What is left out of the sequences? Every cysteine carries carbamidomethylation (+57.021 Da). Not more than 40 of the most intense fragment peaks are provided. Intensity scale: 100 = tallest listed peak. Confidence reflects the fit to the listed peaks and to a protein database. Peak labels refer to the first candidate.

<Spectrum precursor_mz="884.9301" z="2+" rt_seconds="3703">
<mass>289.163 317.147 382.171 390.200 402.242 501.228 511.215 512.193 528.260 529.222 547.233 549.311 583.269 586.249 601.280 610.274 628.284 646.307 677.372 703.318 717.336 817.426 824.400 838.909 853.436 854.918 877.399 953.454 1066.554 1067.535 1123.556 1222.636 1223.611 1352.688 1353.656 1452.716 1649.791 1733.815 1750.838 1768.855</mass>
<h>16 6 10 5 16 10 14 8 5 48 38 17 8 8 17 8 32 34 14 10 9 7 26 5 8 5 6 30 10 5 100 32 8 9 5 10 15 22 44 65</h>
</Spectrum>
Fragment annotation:
y2 289.163
y3 402.242
y4 549.311
y5 677.372
y6 824.400
y7 953.454
y8 1066.554
y9 1123.556
y10 1222.636
y12 1452.716
b3 317.147
b5 547.233
b6 646.307
b7 703.318
y14-H2O 1649.791
b5-H2O 529.222
b6-H2O 628.284
parent 1768.855
Likeliest peptide: TNTTEVGLEM[+15.9949]QFLNR
Certainty: near certain, 99%
Modifications: oxidation on M10
Chemical formula: C74H121N21O27S
Monoisotopic mass: 1767.8461 Da
Intensity explained: 70%
Cleavages seen: 10 of 14
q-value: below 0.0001
Species: Flavobacterium johnsoniae

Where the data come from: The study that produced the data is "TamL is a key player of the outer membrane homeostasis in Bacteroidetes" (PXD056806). Sample: Flavobacterium johnsoniae. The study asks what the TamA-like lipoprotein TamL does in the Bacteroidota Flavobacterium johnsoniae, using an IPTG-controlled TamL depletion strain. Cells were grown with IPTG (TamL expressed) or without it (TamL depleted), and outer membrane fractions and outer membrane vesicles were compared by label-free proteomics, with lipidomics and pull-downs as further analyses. Recorded for this sample: medium: CYE medium. Digestion of the proteins employed trypsin. The spectra were recorded on timsTOF Pro.